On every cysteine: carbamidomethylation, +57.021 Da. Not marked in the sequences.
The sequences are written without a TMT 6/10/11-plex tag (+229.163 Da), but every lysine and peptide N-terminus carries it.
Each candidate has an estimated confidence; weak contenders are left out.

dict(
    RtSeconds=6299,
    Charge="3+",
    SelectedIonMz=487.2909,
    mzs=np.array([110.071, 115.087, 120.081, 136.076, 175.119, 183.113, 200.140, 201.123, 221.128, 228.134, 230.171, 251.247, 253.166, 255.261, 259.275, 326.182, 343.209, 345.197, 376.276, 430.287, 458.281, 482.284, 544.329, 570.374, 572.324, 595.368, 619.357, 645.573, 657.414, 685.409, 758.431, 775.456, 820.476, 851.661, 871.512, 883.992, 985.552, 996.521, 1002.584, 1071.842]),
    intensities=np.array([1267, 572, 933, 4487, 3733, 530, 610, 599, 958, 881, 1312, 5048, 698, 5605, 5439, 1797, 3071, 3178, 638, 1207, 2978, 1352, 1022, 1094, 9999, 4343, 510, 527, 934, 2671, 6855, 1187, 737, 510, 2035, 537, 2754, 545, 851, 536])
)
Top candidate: DINIYLRPAR
Estimated probability: 99%
Alternative assignments: none in contention
PTMs: only the fixed ones
Chemical formula: C63[13C]4H111N18[15N]O17
Precursor mass error: -0.1 ppm
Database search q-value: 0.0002
From protein: Dynein heavy chain, axonemal (MGAL_10B063050, A0A8B6DPS1)
Residues: 284-293
Taxon: Mytilus galloprovincialis
Observed mass: 1458.851 Da
Stretches of unproven order: Y5-R7, P8-A9
What each peak is:
572.324  b3
758.431  y6-NH3
136.076  imm(Y)
595.368  y5-NH3
175.119  y1
345.197  b1
343.209  y3
458.281  b2
985.552  y8-NH3
685.409  b4
871.512  y7-NH3
326.182  y3-NH3
482.284  y4-NH3
230.171  intact tag
430.287  a2
775.456  y6
544.329  a3
657.414  a4
228.134  internal IN
1002.584  y8
200.140  internal IN-CO

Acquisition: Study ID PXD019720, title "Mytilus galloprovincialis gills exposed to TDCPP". This sample is of Mytilus galloprovincialis origin. Sample conditions: run type: fraction series; material: gills; mixed conditions: control, solvent control (acetone) and TDCPP 10 µg/L at 7 and 28 days; extract: high pH reversed-phase peptide fraction; fraction: fraction 7. Proteins were proteolysed with trypsin. Acquisition was done on LTQ Orbitrap Elite.